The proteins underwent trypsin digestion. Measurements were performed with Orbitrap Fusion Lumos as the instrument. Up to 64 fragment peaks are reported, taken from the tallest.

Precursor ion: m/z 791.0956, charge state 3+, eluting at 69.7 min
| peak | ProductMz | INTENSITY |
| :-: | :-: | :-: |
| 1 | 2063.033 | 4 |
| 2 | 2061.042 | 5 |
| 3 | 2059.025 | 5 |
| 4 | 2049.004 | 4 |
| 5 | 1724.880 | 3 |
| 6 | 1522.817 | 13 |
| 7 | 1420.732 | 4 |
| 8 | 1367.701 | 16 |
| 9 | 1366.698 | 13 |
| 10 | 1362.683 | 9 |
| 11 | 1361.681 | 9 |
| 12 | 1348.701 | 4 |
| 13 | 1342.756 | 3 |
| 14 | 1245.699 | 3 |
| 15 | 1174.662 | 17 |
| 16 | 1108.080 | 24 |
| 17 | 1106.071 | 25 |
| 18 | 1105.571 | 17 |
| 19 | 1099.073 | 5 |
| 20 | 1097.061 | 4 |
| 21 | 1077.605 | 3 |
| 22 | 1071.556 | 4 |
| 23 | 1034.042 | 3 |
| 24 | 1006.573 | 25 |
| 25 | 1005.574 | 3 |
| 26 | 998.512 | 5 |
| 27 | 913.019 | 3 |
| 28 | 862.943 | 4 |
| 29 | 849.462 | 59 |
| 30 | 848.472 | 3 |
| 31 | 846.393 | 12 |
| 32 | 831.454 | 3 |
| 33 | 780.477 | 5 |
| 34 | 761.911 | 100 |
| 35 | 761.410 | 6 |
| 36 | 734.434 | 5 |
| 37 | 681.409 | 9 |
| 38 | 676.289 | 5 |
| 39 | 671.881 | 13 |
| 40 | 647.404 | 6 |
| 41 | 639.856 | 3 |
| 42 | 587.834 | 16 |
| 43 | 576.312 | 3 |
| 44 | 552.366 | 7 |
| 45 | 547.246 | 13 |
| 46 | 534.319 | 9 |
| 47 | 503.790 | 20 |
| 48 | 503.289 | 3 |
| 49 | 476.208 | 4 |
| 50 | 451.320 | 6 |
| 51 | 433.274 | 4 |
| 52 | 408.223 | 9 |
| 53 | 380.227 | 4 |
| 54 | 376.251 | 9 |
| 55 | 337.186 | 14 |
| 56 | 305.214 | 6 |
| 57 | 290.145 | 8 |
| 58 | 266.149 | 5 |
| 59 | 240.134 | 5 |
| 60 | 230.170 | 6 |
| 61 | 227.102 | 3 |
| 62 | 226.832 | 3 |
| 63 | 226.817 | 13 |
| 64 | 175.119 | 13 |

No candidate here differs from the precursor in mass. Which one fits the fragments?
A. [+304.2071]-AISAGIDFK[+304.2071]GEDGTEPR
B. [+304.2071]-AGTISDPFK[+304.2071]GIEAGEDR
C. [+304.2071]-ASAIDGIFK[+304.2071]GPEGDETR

B fits best. Count of matched b and y ions: 7 for A, 20 for B and 8 for C.

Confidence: confident, 99%
Fragment assignments: [(761.91, "y11++"), (849.46, "b6+"), (1522.82, "y11+"), (547.25, "y5+"), (175.12, "y1+"), (846.39, "y8+"), (376.25, "b1+"), (534.32, "b3+"), (290.15, "y2+"), (305.21, "cleaved tag"), (647.40, "b4+"), (734.43, "b5+"), (1099.07, "b16++"), (676.29, "y6+"), (998.51, "y16++"), (433.27, "b2+"), (862.94, "y13++"), (476.21, "y4+"), (639.86, "y9++"), (913.02, "b12++"), (1724.88, "y13+"), (831.45, "b6-H2O+")]